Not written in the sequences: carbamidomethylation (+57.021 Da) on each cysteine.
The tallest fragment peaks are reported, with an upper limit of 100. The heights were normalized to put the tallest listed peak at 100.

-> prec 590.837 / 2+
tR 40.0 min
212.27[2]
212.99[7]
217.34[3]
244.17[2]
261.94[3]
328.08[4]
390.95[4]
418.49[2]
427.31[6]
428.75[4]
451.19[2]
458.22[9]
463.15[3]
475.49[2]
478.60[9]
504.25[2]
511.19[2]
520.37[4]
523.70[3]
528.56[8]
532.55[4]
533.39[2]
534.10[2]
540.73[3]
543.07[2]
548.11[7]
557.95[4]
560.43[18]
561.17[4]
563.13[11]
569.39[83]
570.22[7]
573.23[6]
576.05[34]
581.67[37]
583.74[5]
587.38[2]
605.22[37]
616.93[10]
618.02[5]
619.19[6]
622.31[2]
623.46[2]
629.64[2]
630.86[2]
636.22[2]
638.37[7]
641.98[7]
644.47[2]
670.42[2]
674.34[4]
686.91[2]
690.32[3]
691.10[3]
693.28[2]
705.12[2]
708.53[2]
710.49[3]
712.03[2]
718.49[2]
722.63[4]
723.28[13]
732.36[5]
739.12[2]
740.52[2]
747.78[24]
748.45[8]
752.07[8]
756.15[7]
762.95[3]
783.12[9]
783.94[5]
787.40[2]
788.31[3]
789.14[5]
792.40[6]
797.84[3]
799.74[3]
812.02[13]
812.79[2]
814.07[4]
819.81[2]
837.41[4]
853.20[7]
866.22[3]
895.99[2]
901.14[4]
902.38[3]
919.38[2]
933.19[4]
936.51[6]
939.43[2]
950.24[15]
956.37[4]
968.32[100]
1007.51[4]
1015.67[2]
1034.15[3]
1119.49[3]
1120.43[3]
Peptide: VIDTFFPITK
Match probability: 0.99
Formula: C58H89N11O15 | Intensity explained: 35% | Cleavages seen: 4 of 9 | Neutral mass: 1179.659 Da | Order not fixed by the main ion series: V1-I2, T4-F5, P7-K10
Ions assigned: 212.99 (b2), 328.08 (b3), 458.22 (y4), 576.05 (b5), 581.67 (precursor-H2O^2+), 605.22 (y5), 705.12 (b6-H2O), 723.28 (b6), 950.24 (y8-H2O), 968.32 (y8)

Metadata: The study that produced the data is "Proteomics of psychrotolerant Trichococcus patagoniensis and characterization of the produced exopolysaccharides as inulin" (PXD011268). The sample material stems from Trichococcus patagoniensis. Conditions of this sample: strain: DSM 18806T; material: cells; treatment: growth at 0 °C; extract: French press lysate, in-gel tryptic digest; fraction: gel slice b. Proteolysis was carried out with trypsin. The instrument was LTQ Orbitrap, and the fragmentation method was CID. Fragments were measured at unit resolution, so match them within 0.5 m/z.